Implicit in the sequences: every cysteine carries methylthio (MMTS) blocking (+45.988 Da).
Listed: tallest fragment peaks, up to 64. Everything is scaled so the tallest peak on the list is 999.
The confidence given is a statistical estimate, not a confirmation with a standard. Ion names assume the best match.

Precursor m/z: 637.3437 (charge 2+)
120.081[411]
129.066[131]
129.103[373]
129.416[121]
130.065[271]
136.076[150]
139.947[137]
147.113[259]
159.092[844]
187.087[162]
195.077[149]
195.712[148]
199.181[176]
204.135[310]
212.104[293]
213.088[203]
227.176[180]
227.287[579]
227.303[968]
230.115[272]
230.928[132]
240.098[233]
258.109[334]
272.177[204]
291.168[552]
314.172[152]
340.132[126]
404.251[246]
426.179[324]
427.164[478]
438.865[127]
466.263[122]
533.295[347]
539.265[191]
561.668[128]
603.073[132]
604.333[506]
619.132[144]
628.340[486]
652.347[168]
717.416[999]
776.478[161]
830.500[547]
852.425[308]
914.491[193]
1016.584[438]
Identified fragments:
147.11	y1 +K
204.14	y2 +G
291.17	y3 +S
404.25	y4 +L
533.30	y5 +E
604.33	y6 +A
717.42	y7 +L
830.50	y8 +L
1016.58	y9 +W
258.11	b2 +QE
129.10	y1-H2O
240.10	b2-H2O
426.18	b3-H2O
427.16	b3-NH3
539.27	b4-H2O
652.35	b5-H2O
852.43	b7-H2O
230.12	a2
628.34	parent-H2O 2+
199.18	internal LL-CO
227.18	internal LL
314.17	internal LAE
159.09	immonium W
Assignment: QEWLLAELSGK
Confidence: 0.99
Mods: none
Explained intensity: 63%
Bond coverage: 9 of 10
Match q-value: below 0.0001
Measured neutral mass: 1272.673 Da
Order not shown by the fragments: Q1-E2

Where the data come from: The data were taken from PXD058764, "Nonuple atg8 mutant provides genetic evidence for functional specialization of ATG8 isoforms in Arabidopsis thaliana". The sample is from Arabidopsis thaliana. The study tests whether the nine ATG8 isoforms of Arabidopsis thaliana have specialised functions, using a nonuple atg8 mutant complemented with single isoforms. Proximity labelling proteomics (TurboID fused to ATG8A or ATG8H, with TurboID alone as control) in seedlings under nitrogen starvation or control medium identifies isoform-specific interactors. Sample conditions: strain: Col-0; material: seedlings, 7-day-old; extract: streptavidin pull-down of biotinylated proteins, on-bead trypsin digest. Enzyme: trypsin. Instrument = Orbitrap Exploris 480; fragmentation = HCD.